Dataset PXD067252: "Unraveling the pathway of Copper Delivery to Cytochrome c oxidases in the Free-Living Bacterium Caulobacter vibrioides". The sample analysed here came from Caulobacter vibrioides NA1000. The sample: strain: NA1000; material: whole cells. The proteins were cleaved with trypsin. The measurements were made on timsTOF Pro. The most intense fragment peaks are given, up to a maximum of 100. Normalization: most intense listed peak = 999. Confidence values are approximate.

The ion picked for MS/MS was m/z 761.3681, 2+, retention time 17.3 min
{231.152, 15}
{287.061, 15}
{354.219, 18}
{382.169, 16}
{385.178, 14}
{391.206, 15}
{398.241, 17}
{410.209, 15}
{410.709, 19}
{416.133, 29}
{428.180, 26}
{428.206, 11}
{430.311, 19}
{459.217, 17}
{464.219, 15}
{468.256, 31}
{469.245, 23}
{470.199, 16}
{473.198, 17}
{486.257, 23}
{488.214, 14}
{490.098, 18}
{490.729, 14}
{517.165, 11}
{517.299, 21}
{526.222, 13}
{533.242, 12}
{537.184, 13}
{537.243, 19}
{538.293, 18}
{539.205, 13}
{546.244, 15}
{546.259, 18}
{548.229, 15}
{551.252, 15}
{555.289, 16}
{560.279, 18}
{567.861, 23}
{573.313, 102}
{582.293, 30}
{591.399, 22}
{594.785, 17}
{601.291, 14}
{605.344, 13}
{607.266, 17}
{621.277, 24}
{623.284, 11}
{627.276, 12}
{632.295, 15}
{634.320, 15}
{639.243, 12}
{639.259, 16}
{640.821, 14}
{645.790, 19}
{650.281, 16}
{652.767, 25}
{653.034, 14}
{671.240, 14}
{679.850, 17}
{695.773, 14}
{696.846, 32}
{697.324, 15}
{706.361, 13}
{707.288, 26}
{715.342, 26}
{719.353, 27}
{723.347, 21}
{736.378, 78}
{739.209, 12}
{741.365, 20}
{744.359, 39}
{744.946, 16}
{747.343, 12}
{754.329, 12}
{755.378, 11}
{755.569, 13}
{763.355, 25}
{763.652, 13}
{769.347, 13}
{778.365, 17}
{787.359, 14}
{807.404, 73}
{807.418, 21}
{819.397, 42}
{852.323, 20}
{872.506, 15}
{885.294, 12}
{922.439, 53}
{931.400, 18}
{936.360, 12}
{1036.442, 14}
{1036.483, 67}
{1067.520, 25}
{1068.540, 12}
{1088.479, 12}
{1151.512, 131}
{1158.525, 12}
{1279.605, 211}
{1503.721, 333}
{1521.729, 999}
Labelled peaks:
573.313  y_5
736.378  y_6
807.404  y_7
922.439  y_8
1036.483  y_9
1151.512  y_10
1279.605  y_11
696.846  y_12^2+
486.257  b_4
719.353  y_6-17
582.293  b_5-18
697.324  b_6-18
1521.729  precursor
473.198  int(KDND)
Best hit: EIKDNDAYGNVQR (0.99)
Elemental formula: C63H100N20O24
Calculated monoisotopic mass: 1520.7219 Da
Precursor error: -0.2 ppm
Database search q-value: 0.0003
Protein: Zinc metalloprotease (CCNA_03619, A0A0H3CCN8)
Position in protein: 460-472
Taxon: Caulobacter vibrioides
Neutral mass: 1520.722 Da
Termini: one end was not made by the enzyme
Residues the ladder does not order: G9-R13